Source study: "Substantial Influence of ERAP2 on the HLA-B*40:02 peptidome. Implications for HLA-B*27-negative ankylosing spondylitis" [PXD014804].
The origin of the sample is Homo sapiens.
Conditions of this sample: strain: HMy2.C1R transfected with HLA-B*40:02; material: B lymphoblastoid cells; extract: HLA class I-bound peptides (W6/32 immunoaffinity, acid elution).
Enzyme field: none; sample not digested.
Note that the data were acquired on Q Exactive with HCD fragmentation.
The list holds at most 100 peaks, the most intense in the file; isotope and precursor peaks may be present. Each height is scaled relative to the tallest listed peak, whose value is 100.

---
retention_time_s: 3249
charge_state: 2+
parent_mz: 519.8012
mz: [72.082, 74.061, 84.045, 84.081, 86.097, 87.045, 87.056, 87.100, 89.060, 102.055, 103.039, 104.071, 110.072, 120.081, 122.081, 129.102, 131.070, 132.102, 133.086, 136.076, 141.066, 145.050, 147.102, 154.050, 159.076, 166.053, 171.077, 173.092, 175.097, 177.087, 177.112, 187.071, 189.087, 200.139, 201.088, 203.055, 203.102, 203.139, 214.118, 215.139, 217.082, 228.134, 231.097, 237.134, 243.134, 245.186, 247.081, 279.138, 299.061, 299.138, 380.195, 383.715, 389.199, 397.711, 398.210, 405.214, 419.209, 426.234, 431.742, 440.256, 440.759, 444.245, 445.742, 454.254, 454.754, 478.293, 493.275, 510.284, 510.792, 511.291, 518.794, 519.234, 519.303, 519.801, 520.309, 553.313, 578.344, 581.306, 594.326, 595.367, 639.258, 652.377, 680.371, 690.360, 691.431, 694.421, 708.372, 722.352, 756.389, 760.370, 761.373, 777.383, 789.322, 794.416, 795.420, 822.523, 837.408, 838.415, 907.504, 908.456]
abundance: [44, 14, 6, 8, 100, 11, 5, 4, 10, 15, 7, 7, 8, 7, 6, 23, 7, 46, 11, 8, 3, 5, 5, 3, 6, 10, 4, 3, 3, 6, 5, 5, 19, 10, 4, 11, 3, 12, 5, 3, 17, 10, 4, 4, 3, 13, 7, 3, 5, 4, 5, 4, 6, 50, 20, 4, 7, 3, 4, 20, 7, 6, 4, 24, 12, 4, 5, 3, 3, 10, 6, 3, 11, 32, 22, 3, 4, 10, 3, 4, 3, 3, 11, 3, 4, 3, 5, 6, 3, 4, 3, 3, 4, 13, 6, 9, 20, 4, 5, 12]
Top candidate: SEKVHVNLL
Est. probability: 99%
Mods: none; Calculated monoisotopic mass: 1037.5869 Da; Observed mass: 1037.588 Da
Labelled peaks:
mz,ion
72.082,Imm-V
84.045,Imm-E-H2O
84.081,Imm-K-NH3
86.097,Imm-L/I
87.056,Imm-N
87.100,Imm-L/I isotope
102.055,Imm-E
110.072,Imm-H
132.102,y1
189.087,a2
200.139,int NL-CO
214.118,int VN
217.082,b2
228.134,int NL
237.134,int VH
245.186,y2
389.199,b7-NH3 2+
397.711,b7 2+
398.210,b7 2+ isotope
426.234,b4-H2O
444.245,b4
445.742,b8-NH3 2+
454.254,b8 2+
454.754,b8 2+ isotope
510.792,prec-H2O 2+
511.291,prec-NH3 2+
519.801,prec 2+
553.313,a5
581.306,b5
652.377,a6
680.371,b6
694.421,y6
777.383,b7-NH3
794.416,b7
795.420,b7 isotope
822.523,y7
907.504,b8